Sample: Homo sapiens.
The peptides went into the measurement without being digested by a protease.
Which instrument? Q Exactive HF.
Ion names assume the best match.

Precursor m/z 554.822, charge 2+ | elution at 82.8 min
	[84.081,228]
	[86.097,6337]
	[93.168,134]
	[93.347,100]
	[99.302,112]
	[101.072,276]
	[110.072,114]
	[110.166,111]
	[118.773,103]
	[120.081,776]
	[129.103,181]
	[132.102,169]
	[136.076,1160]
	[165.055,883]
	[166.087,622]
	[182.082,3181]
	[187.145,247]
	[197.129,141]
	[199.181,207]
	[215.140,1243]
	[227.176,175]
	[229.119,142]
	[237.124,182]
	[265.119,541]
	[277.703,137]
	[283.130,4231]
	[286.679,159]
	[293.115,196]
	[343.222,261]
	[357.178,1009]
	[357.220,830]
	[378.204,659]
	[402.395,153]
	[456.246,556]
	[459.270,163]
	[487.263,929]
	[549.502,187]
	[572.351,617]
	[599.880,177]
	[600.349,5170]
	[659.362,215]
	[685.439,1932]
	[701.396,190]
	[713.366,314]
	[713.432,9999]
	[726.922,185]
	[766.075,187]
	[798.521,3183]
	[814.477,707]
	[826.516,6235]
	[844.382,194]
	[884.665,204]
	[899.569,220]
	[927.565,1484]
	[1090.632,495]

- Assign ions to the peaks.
  y1 = 182.08, y2 = 283.13, b5 = 487.26, b6 = 600.35, b7 = 713.43, b7(2+) = 357.22, b8 = 826.52, b9 = 927.57, y2-H2O = 265.12, y3-H2O = 378.20, a5 = 459.27, a6 = 572.35, a7 = 685.44, a8 = 798.52, a9 = 899.57, internal LT-CO = 187.15, internal LT-H2O = 197.13, internal IL-CO = 199.18, internal LT = 215.14, internal IL = 227.18, Imm-L/I = 86.10, Imm-Y = 136.08

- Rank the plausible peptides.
  GRSSVILLTY [secure]

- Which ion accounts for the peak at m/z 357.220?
  m/z: 357.220 | Ion: b7(2+) | Description: the first 7 residues (GRSSVIL), charge 2+

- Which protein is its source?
  Solute carrier family 67 member A1 (SLC67A1, Q96BI1), residues 21 to 30.

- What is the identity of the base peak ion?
  m/z 713.432 represents b7, namely the first 7 residues (GRSSVIL), charge 1+.

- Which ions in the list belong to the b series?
  b5, b6, b7, b8 and b9.